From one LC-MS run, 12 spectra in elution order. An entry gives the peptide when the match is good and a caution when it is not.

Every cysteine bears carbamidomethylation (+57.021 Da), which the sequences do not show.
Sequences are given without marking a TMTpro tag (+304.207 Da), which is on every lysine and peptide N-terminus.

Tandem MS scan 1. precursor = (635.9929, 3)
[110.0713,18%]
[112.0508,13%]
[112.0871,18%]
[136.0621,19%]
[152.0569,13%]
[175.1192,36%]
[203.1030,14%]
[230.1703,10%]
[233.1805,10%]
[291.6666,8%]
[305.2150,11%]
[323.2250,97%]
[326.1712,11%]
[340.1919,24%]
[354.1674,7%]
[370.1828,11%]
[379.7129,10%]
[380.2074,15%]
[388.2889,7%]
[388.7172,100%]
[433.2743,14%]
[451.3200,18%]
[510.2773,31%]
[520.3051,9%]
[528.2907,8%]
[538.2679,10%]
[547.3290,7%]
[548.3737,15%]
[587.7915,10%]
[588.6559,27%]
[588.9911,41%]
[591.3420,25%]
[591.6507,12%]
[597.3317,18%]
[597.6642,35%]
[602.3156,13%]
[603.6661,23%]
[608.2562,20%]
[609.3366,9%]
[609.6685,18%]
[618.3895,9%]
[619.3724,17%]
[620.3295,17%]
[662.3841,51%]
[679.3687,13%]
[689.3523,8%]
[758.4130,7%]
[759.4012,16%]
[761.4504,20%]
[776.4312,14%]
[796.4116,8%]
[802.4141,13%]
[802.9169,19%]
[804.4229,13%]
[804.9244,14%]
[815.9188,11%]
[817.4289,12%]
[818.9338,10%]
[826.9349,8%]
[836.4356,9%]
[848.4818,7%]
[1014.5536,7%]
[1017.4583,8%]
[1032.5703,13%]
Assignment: QSAAVSTT(+79.97)PPHNRR 90%; QSAAVST(+79.97)TPPHNRR 5%
The doubt is over which residue is modified.
Chemical formula: C70[13C]7H130N25[15N]2O27P
Calculated mass: 1904.9543 Da
Error: +1.4 ppm
Organism: Homo sapiens
Neutral mass: 1904.957 Da
Peptide ends: one end was not made by the enzyme
Fragment ions (top candidate): 110.07 -> imm(H) | 112.09 -> imm(R-NH3) | 175.12 -> y1 | 291.67 -> y4^2+ | 305.22 -> cleaved tag | 340.19 -> y5^2+ | 380.21 -> y6-NH3^2+ | 388.72 -> y6^2+ | 433.27 -> b1 | 520.31 -> b2 | 591.34 -> b3 | 602.32 -> int PPHNR | 609.34 -> y11-H3PO4^2+ | 662.38 -> b4 | 679.37 -> y5 | 759.40 -> y6-NH3 | 761.45 -> b5 | 776.43 -> y6 | 848.48 -> b6 | 1032.57 -> b8-H3PO4

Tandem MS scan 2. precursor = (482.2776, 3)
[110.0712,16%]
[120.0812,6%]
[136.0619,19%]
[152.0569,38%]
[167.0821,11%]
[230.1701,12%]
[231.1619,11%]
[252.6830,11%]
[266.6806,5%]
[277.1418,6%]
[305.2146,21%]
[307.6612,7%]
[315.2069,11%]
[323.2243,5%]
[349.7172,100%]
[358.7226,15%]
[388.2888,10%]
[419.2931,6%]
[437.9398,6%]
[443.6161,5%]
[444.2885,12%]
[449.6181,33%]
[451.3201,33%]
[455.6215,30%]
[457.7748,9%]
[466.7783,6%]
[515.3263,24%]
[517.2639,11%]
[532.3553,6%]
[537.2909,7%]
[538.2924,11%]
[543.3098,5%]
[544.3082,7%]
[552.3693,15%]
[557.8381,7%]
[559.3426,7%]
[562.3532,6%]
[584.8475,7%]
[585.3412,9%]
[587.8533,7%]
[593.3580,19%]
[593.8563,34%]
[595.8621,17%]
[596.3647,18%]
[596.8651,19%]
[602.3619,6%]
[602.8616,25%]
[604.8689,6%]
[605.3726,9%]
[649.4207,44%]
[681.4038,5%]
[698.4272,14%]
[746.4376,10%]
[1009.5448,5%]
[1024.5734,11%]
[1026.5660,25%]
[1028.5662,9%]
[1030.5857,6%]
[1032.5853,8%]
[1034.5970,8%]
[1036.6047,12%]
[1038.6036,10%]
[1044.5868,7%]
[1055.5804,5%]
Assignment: RAPS(+79.97)PTK 99%
Chemical formula: C48[13C]14H108N13[15N]4O19P
Calculated mass: 1443.8096 Da
Error: +0.9 ppm
Neutral mass: 1443.811 Da
Peptide ends: one end was not made by the enzyme
Fragment ions: 231.16 -> b1^2+ | 266.68 -> b2^2+ | 305.21 -> cleaved tag | 315.21 -> b3^2+ | 349.72 -> b4-H3PO4^2+ | 449.62 -> prec-H3PO4^3+ | 451.32 -> y1 | 515.33 -> b2-NH3 | 532.36 -> b2 | 552.37 -> y2 | 649.42 -> y3 | 698.43 -> b4-H3PO4

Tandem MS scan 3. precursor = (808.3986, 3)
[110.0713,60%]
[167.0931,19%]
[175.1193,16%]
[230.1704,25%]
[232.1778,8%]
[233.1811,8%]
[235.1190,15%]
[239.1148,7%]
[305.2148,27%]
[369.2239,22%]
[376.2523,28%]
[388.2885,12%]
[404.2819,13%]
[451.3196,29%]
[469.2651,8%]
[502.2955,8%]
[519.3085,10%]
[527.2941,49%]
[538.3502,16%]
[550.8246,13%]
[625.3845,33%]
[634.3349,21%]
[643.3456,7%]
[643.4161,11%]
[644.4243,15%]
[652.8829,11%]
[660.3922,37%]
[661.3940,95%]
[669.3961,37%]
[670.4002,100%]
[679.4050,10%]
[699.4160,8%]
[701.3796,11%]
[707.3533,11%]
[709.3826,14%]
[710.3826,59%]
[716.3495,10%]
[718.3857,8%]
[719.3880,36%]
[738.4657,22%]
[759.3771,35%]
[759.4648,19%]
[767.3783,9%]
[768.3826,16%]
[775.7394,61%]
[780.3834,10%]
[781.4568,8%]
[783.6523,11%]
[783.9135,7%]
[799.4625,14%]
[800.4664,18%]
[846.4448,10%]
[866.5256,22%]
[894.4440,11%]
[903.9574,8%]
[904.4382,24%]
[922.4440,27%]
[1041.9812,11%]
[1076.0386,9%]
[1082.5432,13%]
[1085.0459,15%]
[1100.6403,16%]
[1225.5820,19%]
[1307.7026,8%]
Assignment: VDDGSGSPHS(+79.97)PHQLSSK 90%; VDDGSGS(+79.97)PHSPHQLSSK 5%
The doubt is over which residue is modified.
Chemical formula: C87[13C]14H162N25[15N]4O37P
Calculated mass: 2422.1775 Da
Error: -1.5 ppm
Organism: Homo sapiens
Neutral mass: 2422.174 Da
Peptide ends: one end was not made by the enzyme
Fragment ions (top candidate): 110.07 -> imm(H) | 305.21 -> cleaved tag | 404.28 -> b1 | 451.32 -> y1 | 502.30 -> y6^2+ | 519.31 -> b2 | 538.35 -> y2 | 550.82 -> y7^2+ | 625.38 -> y3 | 634.33 -> b3 | 738.47 -> y4 | 775.74 -> prec-H3PO4^3+ | 846.44 -> y14-H3PO4^2+ | 866.53 -> y5 | 894.44 -> a7 | 903.96 -> y15-H3PO4^2+ | 904.44 -> b7-H2O | 922.44 -> b7 | 1100.64 -> y7 | 1225.58 -> b10-H3PO4

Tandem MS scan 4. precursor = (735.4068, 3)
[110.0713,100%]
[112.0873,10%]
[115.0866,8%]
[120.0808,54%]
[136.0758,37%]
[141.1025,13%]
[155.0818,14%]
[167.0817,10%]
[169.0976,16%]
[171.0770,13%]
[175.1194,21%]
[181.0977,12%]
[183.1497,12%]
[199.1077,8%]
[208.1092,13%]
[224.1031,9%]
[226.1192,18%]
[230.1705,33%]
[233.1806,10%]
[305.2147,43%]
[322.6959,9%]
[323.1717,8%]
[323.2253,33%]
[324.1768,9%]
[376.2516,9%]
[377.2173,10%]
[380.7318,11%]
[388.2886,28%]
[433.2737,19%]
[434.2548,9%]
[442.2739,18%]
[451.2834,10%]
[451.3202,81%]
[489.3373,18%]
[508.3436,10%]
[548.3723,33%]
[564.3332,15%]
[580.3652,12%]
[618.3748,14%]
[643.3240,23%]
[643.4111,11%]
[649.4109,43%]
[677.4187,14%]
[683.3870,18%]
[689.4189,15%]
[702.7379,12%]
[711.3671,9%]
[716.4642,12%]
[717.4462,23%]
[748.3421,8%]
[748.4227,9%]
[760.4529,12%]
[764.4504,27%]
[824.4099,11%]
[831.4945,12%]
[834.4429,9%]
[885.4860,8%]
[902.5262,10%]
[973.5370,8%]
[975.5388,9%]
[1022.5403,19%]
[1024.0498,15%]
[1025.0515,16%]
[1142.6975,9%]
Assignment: ELAAAAAAGGVSEEELVRR isolated at M+1 85%
Chemical formula: C87[13C]7H160N26[15N]2O32
Calculated mass: 2202.1929 Da
Organism: Homo sapiens
Neutral mass: 2203.199 Da (M+1 peak)
Fragment ions: 112.09 -> imm(R-NH3) | 175.12 -> y1 | 305.21 -> cleaved tag | 434.25 -> b1 | 618.37 -> b3 | 689.42 -> b4 | 760.45 -> b5 | 831.49 -> b6 | 885.49 -> y18^2+ | 902.53 -> b7

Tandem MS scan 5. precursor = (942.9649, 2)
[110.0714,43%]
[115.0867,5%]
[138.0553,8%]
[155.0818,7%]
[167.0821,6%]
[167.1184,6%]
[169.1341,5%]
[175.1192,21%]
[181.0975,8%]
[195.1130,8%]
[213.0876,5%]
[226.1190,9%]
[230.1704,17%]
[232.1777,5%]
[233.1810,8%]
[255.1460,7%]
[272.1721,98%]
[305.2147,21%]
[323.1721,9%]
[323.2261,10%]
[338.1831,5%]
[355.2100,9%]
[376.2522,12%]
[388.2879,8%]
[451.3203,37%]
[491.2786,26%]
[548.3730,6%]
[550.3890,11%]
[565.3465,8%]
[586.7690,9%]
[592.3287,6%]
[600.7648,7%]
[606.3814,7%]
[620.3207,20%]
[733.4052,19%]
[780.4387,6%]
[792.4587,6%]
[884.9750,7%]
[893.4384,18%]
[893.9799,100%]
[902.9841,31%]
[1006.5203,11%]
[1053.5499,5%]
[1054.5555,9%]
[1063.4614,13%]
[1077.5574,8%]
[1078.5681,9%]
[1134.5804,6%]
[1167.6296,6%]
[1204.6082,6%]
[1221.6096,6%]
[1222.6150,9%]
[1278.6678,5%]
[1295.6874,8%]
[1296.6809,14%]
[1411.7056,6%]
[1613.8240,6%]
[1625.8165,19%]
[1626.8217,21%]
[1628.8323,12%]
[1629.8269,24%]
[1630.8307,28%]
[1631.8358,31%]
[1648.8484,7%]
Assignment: ADEICIAGSPLT(+79.97)PR isolated at M+1 99%
Chemical formula: C71[13C]7H132N19[15N]2O28PS
Calculated mass: 1882.9185 Da
Organism: Homo sapiens
Neutral mass: 1883.915 Da (M+1 peak)
Fragment ions: 175.12 -> y1 | 255.15 -> y2-NH3 | 272.17 -> y2 | 305.21 -> cleaved tag | 355.21 -> y3-H3PO4 | 376.25 -> b1 | 491.28 -> b2 | 565.35 -> y5-H3PO4 | 592.33 -> a3 | 620.32 -> b3 | 733.41 -> b4 | 780.44 -> y8-H3PO4 | 893.44 -> b5 | 1006.52 -> b6 | 1053.55 -> y10-H3PO4 | 1054.56 -> y10-H3PO4 M+1 | 1077.56 -> b7 | 1078.57 -> b7 M+1 | 1134.58 -> b8 | 1221.61 -> b9 | 1222.62 -> b9 M+1 | 1295.69 -> y12-H3PO4 | 1296.68 -> y12-H3PO4 M+1

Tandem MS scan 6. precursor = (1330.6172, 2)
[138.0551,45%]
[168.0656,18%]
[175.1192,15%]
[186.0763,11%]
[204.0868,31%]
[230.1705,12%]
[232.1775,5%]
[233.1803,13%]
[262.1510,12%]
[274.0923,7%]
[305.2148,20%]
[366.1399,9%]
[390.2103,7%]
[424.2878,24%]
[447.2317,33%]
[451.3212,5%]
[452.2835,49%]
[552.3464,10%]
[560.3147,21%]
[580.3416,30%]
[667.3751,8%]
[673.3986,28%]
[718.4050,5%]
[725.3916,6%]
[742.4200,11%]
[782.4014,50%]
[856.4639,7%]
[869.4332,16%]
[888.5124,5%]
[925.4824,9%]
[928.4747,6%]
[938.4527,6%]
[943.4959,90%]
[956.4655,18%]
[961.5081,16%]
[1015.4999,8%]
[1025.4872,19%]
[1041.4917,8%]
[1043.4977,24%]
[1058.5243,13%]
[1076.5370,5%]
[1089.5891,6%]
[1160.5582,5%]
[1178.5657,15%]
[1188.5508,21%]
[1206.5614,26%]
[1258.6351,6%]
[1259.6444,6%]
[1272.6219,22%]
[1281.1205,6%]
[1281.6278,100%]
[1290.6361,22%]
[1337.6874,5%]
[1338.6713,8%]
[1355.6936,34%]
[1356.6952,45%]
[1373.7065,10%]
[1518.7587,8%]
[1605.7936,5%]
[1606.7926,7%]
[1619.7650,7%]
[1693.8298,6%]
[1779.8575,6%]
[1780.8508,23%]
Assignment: FQSDSSSYPTVDSNS(+79.97)LLGQSR isolated at M+1 98%
Chemical formula: C103[13C]7H173N28[15N]2O44P
Calculated mass: 2658.2135 Da
Organism: Homo sapiens
Neutral mass: 2659.220 Da (M+1 peak)
Fragment ions: 175.12 -> y1 | 262.15 -> y2 | 305.21 -> cleaved tag | 390.21 -> y3 | 424.29 -> a1 | 447.23 -> y4 | 452.28 -> b1 | 552.35 -> a2 | 560.31 -> y5 | 580.34 -> b2 | 667.38 -> b3 | 673.40 -> y6 | 742.42 -> y7-H3PO4 | 782.40 -> b4 | 856.46 -> y8-H3PO4 | 869.43 -> b5 | 928.47 -> a6 | 938.45 -> b6-H2O | 943.50 -> y9-H3PO4 | 956.47 -> b6 | 1015.50 -> a7 | 1025.49 -> b7-H2O | 1043.50 -> b7 | 1058.52 -> y10-H3PO4 | 1178.57 -> a8 | 1188.55 -> b8-H2O | 1206.56 -> b8 | 1258.64 -> y12-H3PO4 | 1259.64 -> y12-H3PO4 M+1 | 1281.12 -> prec-H3PO4^2+ | 1281.63 -> prec-H3PO4^2+ M+1 | 1355.69 -> y13-H3PO4 | 1356.70 -> y13-H3PO4 M+1 | 1518.76 -> y14-H3PO4 | 1605.79 -> y15-H3PO4 | 1606.79 -> y15-H3PO4 M+1 | 1779.86 -> y17-H3PO4 | 1780.85 -> y17-H3PO4 M+1

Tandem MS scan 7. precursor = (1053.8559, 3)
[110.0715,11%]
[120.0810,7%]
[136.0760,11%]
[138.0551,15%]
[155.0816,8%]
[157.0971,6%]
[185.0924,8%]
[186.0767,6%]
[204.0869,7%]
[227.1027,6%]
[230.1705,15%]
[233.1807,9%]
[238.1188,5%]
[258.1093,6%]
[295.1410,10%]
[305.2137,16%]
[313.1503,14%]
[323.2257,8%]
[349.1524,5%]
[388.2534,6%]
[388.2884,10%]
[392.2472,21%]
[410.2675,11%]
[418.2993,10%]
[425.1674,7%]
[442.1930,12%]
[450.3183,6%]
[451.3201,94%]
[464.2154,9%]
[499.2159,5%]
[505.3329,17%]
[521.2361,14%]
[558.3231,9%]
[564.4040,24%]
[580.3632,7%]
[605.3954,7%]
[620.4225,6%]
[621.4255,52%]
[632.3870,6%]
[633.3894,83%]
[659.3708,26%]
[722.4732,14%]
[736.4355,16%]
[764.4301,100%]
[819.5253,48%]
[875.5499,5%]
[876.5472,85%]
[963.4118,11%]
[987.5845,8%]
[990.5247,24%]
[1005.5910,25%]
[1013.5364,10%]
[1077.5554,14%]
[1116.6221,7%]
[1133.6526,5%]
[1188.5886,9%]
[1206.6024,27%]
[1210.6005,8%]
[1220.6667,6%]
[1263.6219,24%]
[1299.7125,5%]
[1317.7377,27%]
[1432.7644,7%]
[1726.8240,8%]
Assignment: SLQMPESEGPS(+79.97)SLDPSQEGPTGLK 55%; SLQMPESEGPSS(+79.97)LDPSQEGPTGLK 45%
The doubt is over which residue is modified.
Organism: Homo sapiens
Neutral mass: 3158.546 Da
Fragment ions (top candidate): 155.08 -> int GP | 157.10 -> int PS-CO | 185.09 -> int PS | 227.10 -> int PE | 258.11 -> int QE | 295.14 -> int PSQ-H2O | 305.21 -> cleaved tag | 313.15 -> int PSQ | 392.25 -> b1 | 410.27 -> y5^2+ | 442.19 -> int PSQE | 451.32 -> y1 | 499.22 -> int PSQEG | 505.33 -> b2 | 558.32 -> y8-H2O^2+ | 564.40 -> y2 | 605.40 -> a3 | 621.43 -> y3 | 633.39 -> b3 | 659.37 -> y10^2+ | 722.47 -> y4 | 736.44 -> a4 | 764.43 -> b4 | 819.53 -> y5 | 876.55 -> y6 | 987.58 -> y7-H2O | 990.52 -> b6 | 1005.59 -> y7 | 1077.56 -> b7 | 1116.62 -> y8-NH3 | 1133.65 -> y8 | 1188.59 -> b8-H2O | 1206.60 -> b8 | 1263.62 -> b9 | 1299.71 -> y10-H2O | 1317.74 -> y10 | 1432.76 -> y11

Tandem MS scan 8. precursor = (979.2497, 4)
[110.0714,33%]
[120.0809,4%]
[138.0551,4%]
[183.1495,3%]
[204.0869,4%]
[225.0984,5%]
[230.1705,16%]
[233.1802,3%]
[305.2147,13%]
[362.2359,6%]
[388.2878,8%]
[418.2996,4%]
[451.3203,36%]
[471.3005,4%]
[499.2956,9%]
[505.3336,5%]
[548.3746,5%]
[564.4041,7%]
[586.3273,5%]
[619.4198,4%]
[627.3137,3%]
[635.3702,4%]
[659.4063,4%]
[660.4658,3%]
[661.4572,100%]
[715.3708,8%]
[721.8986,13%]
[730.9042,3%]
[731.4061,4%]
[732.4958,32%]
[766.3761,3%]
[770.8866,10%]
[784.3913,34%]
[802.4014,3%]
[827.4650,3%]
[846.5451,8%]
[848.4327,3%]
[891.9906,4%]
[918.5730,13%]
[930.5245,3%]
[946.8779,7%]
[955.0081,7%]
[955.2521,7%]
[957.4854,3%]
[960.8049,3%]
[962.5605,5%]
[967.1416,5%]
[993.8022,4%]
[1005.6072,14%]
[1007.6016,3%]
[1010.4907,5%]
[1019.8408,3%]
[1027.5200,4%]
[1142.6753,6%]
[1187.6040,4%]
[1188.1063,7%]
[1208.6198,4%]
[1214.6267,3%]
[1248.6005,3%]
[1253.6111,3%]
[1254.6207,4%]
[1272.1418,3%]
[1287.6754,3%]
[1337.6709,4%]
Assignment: GHSES(+79.97)PEKPLEGNTCLSQMHSWAPLK isolated at M+1 60%; GHSES(+79.97)PEKPLEGN(+0.98)TCLSQMHSWAPLK 25%; GHSES(+79.97)PEKPLEGNTCLSQ(+0.98)MHSWAPLK 5%
A deamidated peptide is hard to tell from a heavier isotope of the unmodified one.
Organism: Homo sapiens
Neutral mass: 3912.970 Da (M+1 peak)
Fragment ions (top candidate): 110.07 -> imm(H) | 225.10 -> int HS | 305.21 -> cleaved tag | 362.24 -> b1 | 451.32 -> y1 | 471.30 -> a2 | 499.30 -> b2 | 564.40 -> y2 | 586.33 -> b3 | 659.41 -> int PEK | 661.46 -> y3 | 715.37 -> b4 | 721.90 -> b8-H3PO4^2+ | 732.50 -> y4 | 770.89 -> b8^2+ | 784.39 -> b5-H3PO4 | 918.57 -> y5 | 1005.61 -> y6 | 1010.49 -> b7-H3PO4 | 1142.68 -> y7

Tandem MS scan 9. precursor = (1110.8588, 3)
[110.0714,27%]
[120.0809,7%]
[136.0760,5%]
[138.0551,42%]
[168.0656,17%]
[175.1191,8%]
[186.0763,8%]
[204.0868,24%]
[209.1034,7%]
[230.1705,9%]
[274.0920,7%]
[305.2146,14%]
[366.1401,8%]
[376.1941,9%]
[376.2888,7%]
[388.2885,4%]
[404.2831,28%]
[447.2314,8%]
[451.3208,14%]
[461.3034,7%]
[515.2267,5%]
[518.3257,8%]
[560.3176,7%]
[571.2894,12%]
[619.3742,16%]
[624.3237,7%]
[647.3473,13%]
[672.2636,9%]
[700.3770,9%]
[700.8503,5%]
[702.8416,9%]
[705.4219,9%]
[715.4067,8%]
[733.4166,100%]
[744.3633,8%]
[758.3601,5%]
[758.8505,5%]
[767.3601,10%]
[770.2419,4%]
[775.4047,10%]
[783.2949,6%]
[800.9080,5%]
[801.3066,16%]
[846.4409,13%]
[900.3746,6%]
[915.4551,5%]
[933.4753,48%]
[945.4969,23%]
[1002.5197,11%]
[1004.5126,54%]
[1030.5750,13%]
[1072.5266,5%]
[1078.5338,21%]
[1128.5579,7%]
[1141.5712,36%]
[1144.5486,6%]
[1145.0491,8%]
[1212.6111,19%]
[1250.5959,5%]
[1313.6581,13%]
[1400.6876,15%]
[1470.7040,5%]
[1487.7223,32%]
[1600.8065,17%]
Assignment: VGGTNPN(+0.98)GGS(+79.97)FEEVLSSTAHASAQSLAGGSR 90%
Chemical formula: C129[13C]7H218N39[15N]2O54P
Calculated mass: 3329.5486 Da
Error: +1.8 ppm
Organism: Homo sapiens
Neutral mass: 3329.555 Da
Fragment ions: 110.07 -> imm(H) | 120.08 -> imm(F) | 175.12 -> y1 | 209.10 -> int AH | 305.21 -> cleaved tag | 376.19 -> y4 | 376.29 -> a1 | 404.28 -> b1 | 447.23 -> y5 | 461.30 -> b2 | 518.33 -> b3 | 560.32 -> y6 | 571.29 -> y12^2+ | 619.37 -> b4 | 647.35 -> y7 | 700.85 -> y15^2+ | 705.42 -> a5 | 715.41 -> b5-H2O | 733.42 -> b5 | 744.36 -> y16^2+ | 775.40 -> y8 | 800.91 -> y17^2+ | 846.44 -> y9 | 933.48 -> y10 | 945.50 -> b7 | 1002.52 -> b8 | 1004.51 -> y11 | 1128.56 -> b10-H3PO4 | 1141.57 -> y12 | 1144.55 -> y24-H3PO4^2+ | 1145.05 -> y24-H3PO4^2+ M+1 | 1212.61 -> y13 | 1250.60 -> y26-H3PO4^2+ | 1313.66 -> y14 | 1400.69 -> y15 | 1470.70 -> y16-NH3 | 1487.72 -> y16 | 1600.81 -> y17

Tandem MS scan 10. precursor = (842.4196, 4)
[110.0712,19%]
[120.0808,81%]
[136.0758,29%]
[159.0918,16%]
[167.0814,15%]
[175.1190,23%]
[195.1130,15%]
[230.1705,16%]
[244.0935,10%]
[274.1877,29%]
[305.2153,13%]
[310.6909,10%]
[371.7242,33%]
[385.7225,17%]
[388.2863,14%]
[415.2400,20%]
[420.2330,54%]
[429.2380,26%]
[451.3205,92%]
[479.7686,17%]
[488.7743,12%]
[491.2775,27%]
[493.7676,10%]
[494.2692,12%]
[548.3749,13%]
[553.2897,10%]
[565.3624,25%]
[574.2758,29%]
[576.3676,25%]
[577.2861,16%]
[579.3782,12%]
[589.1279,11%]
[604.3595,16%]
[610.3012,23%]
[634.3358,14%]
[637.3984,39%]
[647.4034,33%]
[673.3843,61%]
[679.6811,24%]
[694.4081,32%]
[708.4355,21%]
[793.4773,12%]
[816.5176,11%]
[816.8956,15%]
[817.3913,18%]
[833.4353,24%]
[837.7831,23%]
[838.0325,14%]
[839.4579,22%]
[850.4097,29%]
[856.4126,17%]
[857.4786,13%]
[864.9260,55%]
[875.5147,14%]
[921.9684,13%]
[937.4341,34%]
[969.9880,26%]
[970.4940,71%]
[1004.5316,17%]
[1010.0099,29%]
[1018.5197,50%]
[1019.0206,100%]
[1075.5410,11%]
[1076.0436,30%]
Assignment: GELS(+79.97)PSFLNPPLPPSIDDRDLSTEEVR isolated at M+2 55%; GELS(+79.97)PSFLN(+0.98)PPLPPSIDDRDLSTEEVR isolated at M+1 40%
A deamidated peptide is hard to tell from a heavier isotope of the unmodified one.
Organism: Homo sapiens
Neutral mass: 3365.649 Da (M+2 peak)
Fragment ions (top candidate): 120.08 -> imm(F) | 175.12 -> y1 | 274.19 -> y2 | 305.22 -> cleaved tag | 491.28 -> b2 | 576.37 -> a3 | 604.36 -> b3 | 610.30 -> y10^2+ | 673.38 -> b4-H3PO4 | 833.44 -> y7 | 850.41 -> b5-H2O | 856.41 -> y15-NH3^2+ | 857.48 -> b6-H3PO4 | 864.93 -> y15^2+ | 937.43 -> b6-H2O | 969.99 -> y17^2+ | 970.49 -> y17^2+ M+1 | 1004.53 -> b7-H3PO4 | 1010.01 -> y18-NH3^2+ | 1018.52 -> y18^2+ | 1019.02 -> y18^2+ M+1 | 1075.54 -> y19^2+ | 1076.04 -> y19^2+ M+1

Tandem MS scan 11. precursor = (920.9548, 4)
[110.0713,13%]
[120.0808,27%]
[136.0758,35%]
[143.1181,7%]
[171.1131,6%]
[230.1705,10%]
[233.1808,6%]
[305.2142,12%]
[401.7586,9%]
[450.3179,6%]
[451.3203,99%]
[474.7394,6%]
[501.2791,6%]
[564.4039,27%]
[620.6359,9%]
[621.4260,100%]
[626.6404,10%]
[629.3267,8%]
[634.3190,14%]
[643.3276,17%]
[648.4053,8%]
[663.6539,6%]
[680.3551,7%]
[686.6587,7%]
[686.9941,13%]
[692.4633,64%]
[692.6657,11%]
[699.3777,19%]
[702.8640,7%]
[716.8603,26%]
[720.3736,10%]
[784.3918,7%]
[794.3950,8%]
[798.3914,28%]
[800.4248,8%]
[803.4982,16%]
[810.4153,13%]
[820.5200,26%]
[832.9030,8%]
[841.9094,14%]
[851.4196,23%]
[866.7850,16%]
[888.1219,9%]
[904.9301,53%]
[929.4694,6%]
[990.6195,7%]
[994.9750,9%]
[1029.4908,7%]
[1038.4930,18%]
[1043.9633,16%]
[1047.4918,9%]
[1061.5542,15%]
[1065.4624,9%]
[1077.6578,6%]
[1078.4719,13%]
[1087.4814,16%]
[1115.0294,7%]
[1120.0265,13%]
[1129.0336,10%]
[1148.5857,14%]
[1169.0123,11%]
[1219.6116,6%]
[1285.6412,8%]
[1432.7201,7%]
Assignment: SSGGSGGGPLSHFYSGS(+79.97)PTSYFTSGLQAGLK isolated at M+1 85%; SSGGSGGGPLSHFYS(+79.97)GSPTSYFTSGLQAGLK isolated at M+1 10%
The doubt is over which residue is modified.
Chemical formula: C148[13C]14H246N37[15N]4O54P
Calculated mass: 3678.7853 Da
Organism: Homo sapiens
Neutral mass: 3679.790 Da (M+1 peak)
Fragment ions (top candidate): 110.07 -> imm(H) | 120.08 -> imm(F) | 136.08 -> imm(Y) | 143.12 -> int GL-CO | 171.11 -> int GL | 305.21 -> cleaved tag | 451.32 -> y1 | 564.40 -> y2 | 621.43 -> y3 | 634.32 -> b12-H2O^2+ | 643.33 -> b12^2+ | 680.36 -> b5 | 692.46 -> y4 | 716.86 -> b13^2+ | 794.40 -> b7 | 798.39 -> b14^2+ | 803.50 -> y5-NH3 | 820.52 -> y5 | 832.90 -> b15-H2O^2+ | 841.91 -> b15^2+ | 851.42 -> b8 | 904.93 -> b17-H3PO4^2+ | 990.62 -> y7 | 1043.96 -> b19-H2O^2+ | 1047.49 -> b20-H3PO4^2+ | 1061.55 -> b10 | 1077.66 -> y8 | 1087.48 -> b20-H2O^2+ | 1129.03 -> b21-H3PO4^2+ | 1148.59 -> b11 | 1169.01 -> b21-H2O^2+ | 1285.64 -> b12 | 1432.72 -> b13

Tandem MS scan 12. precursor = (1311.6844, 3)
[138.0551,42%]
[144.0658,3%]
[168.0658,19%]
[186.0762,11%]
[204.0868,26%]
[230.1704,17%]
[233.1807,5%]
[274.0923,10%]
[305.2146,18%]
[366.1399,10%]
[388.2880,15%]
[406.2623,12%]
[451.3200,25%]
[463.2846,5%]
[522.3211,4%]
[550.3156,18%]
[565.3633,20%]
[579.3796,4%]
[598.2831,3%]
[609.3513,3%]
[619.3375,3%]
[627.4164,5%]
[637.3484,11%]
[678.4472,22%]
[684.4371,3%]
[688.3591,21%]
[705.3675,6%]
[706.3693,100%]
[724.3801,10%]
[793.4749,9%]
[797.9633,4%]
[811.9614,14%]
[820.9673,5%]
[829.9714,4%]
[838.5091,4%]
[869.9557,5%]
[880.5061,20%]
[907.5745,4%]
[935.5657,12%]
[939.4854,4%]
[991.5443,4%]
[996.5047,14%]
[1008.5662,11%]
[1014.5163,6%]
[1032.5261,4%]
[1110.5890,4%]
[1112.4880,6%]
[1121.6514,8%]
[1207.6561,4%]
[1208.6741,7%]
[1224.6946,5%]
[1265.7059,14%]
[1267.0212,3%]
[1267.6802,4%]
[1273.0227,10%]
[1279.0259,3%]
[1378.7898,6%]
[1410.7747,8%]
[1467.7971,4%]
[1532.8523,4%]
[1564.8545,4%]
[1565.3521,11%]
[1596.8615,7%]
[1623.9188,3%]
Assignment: TGSSS(+79.97)PPGGPPKPGSQLDSMLGSLQSDLNK isolated at M+1 98%
Chemical formula: C147[13C]21H279N38[15N]6O58PS
Calculated mass: 3931.0220 Da
Organism: Homo sapiens
Neutral mass: 3932.031 Da (M+1 peak)
Fragment ions: 305.21 -> cleaved tag | 406.26 -> b1 | 451.32 -> y1 | 463.28 -> b2 | 522.32 -> a3 | 550.32 -> b3 | 565.36 -> y2 | 598.28 -> int PGSQLD | 609.35 -> a4 | 619.34 -> b4-H2O | 627.42 -> int PPK | 637.35 -> b4 | 678.45 -> y3 | 684.44 -> int GPPK | 706.37 -> b5-H3PO4 | 793.47 -> y4 | 820.97 -> b12-H3PO4^2+ | 838.51 -> int PGGPPK | 869.96 -> b12^2+ | 880.51 -> y5 | 991.54 -> y6-NH3 | 1008.57 -> y6 | 1014.52 -> b9-H3PO4 | 1112.49 -> b9 | 1121.65 -> y7 | 1208.67 -> y8 | 1265.71 -> y9 | 1378.79 -> y10 | 1410.77 -> y21^2+ | 1467.80 -> y23^2+ | 1564.85 -> y25^2+ | 1565.35 -> y25^2+ M+1 | 1596.86 -> y12

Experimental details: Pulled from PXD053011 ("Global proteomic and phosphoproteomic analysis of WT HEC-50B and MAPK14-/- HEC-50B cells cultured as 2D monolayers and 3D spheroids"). Derived from Homo sapiens. CSK lysis, reduction/alkylation, LysC/trypsin digestion, TMTpro 16plex labelling, pooling, high pH reversed-phase fractionation, Fe-NTA phosphopeptide enrichment; nanoLC on Aurora C18, 100 min gradient, Orbitrap Exploris 480 turboTMTpro, HCD. Sample details: strain: HEC-50B; material: cells; time: 12 days culture; extract: phosphopeptides (Fe-NTA enrichment); mixed conditions: wild type and MAPK14 knockout, 2D monolayer and 3D spheroid; fraction: 3. Digestion enzyme: trypsin. Data were collected with HCD fragmentation on Orbitrap Exploris 480.